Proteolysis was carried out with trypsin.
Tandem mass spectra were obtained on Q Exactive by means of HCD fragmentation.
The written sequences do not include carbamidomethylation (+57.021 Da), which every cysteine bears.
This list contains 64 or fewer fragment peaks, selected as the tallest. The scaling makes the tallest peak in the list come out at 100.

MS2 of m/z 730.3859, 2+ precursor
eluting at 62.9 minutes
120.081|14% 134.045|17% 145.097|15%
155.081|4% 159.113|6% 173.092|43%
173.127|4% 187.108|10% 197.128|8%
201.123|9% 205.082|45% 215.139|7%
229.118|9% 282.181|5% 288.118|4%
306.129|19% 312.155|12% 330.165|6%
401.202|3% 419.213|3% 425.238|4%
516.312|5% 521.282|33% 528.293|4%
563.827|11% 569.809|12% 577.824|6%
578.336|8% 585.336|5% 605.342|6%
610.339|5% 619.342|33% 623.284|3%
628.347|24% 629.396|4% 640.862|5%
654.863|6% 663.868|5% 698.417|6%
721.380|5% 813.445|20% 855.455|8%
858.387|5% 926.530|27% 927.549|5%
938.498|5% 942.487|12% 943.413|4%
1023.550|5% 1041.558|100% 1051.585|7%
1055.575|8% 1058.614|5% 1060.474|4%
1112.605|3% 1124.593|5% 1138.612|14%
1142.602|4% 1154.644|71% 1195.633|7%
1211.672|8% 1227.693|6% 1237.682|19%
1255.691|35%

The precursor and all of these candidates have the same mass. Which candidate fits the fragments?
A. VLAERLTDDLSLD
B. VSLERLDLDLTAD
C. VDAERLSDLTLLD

VSLERLDLDLTAD, choice B. How many b and y ions does each candidate match? 2 for A, 16 for B and 2 for C.

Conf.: almost certain, 99%
Assigned peaks: 134.045 = y1; 145.097 = int TA-CO; 155.081 = int TA-H2O; 159.113 = a2; 173.092 = int TA; 173.127 = int SL-CO; 187.108 = b2; 197.128 = int LT-H2O; 201.123 = int SL; 205.082 = y2; 215.139 = int LT; 229.118 = int LD; 282.181 = b3-H2O; 288.118 = y3-H2O; 306.129 = y3; 312.155 = int SLE-H2O; 330.165 = int SLE; 401.202 = y4-H2O; 419.213 = y4; 521.282 = b9(2+); 577.824 = b10(2+); 585.336 = b5; 619.342 = b11-H2O(2+); 628.347 = b11(2+); 654.863 = b12-H2O(2+); 663.868 = b12(2+); 698.417 = b6; 721.380 = precursor-H2O(2+); 813.445 = b7; 926.530 = b8; 1023.550 = b9-H2O; 1041.558 = b9; 1154.644 = b10; 1227.693 = a11; 1237.682 = b11-H2O; 1255.691 = b11